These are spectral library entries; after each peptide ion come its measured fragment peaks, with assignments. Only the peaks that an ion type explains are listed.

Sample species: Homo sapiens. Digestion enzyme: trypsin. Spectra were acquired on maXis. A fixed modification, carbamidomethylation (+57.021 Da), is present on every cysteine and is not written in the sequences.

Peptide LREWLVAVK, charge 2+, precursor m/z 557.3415
246.180 16 y2
585.317 24 b4
698.397 15 b5
840.511 110 a7
868.506 207 b7
939.576 92 a8
967.588 129 b8
1113.679 999 precursor
Confidence: 95%